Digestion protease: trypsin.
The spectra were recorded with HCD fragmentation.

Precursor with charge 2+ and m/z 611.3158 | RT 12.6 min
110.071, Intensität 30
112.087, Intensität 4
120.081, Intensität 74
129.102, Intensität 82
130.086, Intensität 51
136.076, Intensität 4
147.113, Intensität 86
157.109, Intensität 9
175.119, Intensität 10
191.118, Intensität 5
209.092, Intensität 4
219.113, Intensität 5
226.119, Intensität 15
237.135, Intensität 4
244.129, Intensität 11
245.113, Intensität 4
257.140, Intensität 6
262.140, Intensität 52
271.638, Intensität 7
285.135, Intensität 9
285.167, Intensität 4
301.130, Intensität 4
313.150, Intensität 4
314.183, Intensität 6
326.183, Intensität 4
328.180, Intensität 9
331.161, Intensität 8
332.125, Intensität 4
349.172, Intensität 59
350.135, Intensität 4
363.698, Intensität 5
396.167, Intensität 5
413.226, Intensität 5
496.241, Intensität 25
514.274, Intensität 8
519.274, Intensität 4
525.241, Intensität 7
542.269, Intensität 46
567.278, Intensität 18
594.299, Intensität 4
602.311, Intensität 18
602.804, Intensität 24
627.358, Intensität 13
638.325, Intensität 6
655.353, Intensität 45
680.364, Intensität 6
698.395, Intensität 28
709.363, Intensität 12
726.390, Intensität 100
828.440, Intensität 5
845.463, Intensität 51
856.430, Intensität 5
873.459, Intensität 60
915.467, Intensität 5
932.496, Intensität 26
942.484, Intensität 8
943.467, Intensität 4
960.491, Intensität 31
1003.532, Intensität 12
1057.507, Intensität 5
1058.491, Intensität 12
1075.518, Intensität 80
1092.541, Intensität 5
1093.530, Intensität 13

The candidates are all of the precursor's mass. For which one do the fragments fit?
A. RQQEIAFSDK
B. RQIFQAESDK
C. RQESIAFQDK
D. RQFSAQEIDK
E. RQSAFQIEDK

Answer: A

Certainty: 0.99
Fragment annotation:
b6: 726.390
y1: 147.113
y1-H2O: 129.102
b9: 1075.518
Imm-F: 120.081
b7: 873.459
y3: 349.172
y2: 262.140
y1-NH3: 130.086
a7: 845.463
b4: 542.269
b5: 655.353
b8: 960.491
a6: 698.395
a8: 932.496
y4: 496.241
p-NH3++: 602.804
y5: 567.278
p-H2O++: 602.311
a5: 627.358
b6-NH3: 709.363
b9-NH3: 1058.491
y2-H2O: 244.129
b5++: 328.180
y3-H2O: 331.161
a4: 514.274
b8-H2O: 942.484
b4-NH3: 525.241
y6: 680.364
b5-NH3: 638.325
b6++: 363.698
b7-NH3: 856.430
int AF: 219.113
int AF-CO: 191.118
b3: 413.226
b9-H2O: 1057.507
b2: 285.167
Imm-R-NH3: 112.087
int FSD-H2O: 332.125
b8-NH3: 943.467
y2-NH3: 245.113
int FSD: 350.135